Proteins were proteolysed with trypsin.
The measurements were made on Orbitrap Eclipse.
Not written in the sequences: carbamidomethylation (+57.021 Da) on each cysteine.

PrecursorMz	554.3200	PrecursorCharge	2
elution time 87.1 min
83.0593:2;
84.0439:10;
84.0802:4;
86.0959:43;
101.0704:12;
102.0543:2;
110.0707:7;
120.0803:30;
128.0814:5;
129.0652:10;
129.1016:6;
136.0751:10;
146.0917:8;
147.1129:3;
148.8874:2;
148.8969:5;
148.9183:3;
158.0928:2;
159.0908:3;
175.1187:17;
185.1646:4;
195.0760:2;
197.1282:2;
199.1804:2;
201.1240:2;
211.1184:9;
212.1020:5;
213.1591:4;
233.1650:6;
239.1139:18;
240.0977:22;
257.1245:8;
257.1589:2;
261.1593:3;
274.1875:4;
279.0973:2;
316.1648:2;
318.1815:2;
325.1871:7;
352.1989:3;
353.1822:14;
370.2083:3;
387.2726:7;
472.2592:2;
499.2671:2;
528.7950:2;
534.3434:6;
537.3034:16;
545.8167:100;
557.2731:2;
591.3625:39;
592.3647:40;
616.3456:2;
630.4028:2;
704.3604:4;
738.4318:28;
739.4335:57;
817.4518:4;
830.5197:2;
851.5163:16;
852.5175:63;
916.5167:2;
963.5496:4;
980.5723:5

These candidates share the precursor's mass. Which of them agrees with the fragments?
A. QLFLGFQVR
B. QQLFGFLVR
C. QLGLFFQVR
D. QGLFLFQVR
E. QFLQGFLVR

Answer: B
Matched b and y ions by option: 2 for A, 9 for B, 2 for C, 2 for D and 5 for E.

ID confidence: very high
Ions assigned:
  84.04 immonium Q-NH3
  86.10 immonium L/I
  101.07 a1+
  120.08 immonium F
  158.09 y1-NH3+
  175.12 y1+
  185.16 LV-CO internal
  213.16 LV internal
  233.17 LF-CO internal
  239.11 b2-H2O+
  240.10 b2-NH3+
  257.12 b2+
  257.16 y2-NH3+
  261.16 LF internal
  274.19 y2+
  318.18 LFG internal
  352.20 b3-H2O+
  353.18 b3-NH3+
  370.21 b3+
  387.27 y3+
  499.27 b4-H2O+
  534.34 y4+
  557.27 b5-NH3+
  591.36 y5+
  738.43 y6+
  851.52 y7+